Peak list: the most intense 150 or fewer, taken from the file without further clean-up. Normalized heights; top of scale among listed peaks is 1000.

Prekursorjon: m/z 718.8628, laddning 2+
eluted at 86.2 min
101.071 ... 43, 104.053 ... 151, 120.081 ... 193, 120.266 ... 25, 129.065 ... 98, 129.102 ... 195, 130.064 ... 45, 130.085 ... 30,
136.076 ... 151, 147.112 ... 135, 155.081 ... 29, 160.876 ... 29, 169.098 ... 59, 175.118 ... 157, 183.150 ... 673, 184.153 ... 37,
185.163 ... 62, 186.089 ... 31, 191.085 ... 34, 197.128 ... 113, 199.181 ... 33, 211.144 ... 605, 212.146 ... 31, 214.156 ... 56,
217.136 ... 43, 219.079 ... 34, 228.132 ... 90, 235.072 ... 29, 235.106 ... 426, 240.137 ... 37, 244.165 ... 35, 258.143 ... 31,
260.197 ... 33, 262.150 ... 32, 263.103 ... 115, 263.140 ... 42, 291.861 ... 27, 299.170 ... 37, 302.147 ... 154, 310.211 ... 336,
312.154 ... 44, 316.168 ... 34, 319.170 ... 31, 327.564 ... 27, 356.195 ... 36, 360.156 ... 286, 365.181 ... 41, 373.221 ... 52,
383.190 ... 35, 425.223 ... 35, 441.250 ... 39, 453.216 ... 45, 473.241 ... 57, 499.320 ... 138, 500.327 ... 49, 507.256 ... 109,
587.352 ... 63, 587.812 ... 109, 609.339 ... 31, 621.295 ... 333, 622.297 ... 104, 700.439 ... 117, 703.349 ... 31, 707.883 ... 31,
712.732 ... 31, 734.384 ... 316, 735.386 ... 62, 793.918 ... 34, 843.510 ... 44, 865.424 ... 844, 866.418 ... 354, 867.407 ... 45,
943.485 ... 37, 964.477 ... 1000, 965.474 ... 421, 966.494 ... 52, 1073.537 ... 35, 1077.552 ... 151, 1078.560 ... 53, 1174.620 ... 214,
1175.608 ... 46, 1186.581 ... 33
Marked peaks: 104.053 is Imm-M, 120.081 is Imm-F, 175.118 is y1, 183.150 is int(PI-CO), 184.153 is int(PI-CO) 13C, 211.144 is int(PI), 212.146 is int(PI) 13C, 228.132 is int(LN), 235.106 is a2, 262.150 is y2, 263.103 is b2, 302.147 is y3-NH3, 310.211 is int(PIV), 319.170 is y3, 360.156 is b3, 441.250 is int(PIVM), 473.241 is b4, 507.256 is y5, 587.812 is y11++, 621.295 is y6, 622.297 is y6 13C, 703.349 is b6, 734.384 is y7, 735.386 is y7 13C, 865.424 is y8, 964.477 is y9, 965.474 is y9 13C, 1077.552 is y10, 1078.560 is y10 13C, 1174.620 is y11
Top hit: DFPIVMLNSTGSR, 0.99
Elemental formula: C62H101N17O20S | Error: -1.3 ppm | Explained intensity: 70% | Observed mass: 1435.711 Da | Residues whose order the peaks leave open: D1-F2, S9-T10

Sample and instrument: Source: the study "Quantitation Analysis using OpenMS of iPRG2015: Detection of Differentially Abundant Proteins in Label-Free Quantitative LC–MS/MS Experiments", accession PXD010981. Sample origin: Saccharomyces cerevisiae. Conditions of this sample: strain: S288c (ATCC 204508); material: tryptic digest of whole cells with spiked-in protein digests; spike-in mixture: sample 1. Peptides were generated by digestion with trypsin. The measurements used Q Exactive as the mass spectrometer and HCD for fragmentation.